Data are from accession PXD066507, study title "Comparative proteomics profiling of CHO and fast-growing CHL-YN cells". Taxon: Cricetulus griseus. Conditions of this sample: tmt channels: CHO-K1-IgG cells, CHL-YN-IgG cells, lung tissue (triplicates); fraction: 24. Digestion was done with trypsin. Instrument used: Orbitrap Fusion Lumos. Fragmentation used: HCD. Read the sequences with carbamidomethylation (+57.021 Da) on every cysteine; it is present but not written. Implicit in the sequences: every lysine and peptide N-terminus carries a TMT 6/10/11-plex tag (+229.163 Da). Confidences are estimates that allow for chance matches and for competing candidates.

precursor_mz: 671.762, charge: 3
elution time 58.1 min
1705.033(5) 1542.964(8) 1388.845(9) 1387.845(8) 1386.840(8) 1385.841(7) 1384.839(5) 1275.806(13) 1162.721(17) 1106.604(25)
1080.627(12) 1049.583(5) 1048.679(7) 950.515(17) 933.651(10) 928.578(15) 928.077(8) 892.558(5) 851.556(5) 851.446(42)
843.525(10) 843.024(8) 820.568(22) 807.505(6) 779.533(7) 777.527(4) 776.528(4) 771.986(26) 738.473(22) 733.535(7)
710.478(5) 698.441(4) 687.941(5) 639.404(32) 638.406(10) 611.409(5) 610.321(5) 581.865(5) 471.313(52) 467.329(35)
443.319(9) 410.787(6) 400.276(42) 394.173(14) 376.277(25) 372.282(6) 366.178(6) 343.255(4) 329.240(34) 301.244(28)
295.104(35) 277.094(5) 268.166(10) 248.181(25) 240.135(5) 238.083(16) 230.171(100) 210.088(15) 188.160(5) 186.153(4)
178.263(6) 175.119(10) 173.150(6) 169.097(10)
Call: VAAPAVLNDISKK
Confidence in the match: confident, 99%
Other candidates: none close
Modified residues: only the fixed ones | Explained intensity: 64% | Bond coverage: 11 of 12 | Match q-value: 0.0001 | Protein: Protein PRRC2C isoform X2 (Prrc2c, A0A9J7JSD1) | Location: 1966-1978 | Protein's organism: Cricetulus griseus
Fragment ions: 376.28 y1, 733.54 y2, 820.57 y3, 410.79 y3²⁺, 933.65 y4, 467.33 y4²⁺, 1048.68 y5, 1162.72 y6, 581.87 y6²⁺, 1275.81 y7, 638.41 y7²⁺, 687.94 y8²⁺, 1542.96 y10, 771.99 y10²⁺, 807.51 y11²⁺, 843.02 y12²⁺, 329.24 b1, 400.28 b2, 471.31 b3, 639.40 b5, 738.47 b6, 851.56 b7, 1080.63 b9, 301.24 a1, 372.28 a2, 443.32 a3, 611.41 a5, 710.48 a6, 169.10 int AP, 240.14 int AAP, 268.17 int PAV, 610.32 int PAVLND, 230.17 tag ion, 843.53 y12²⁺ isotope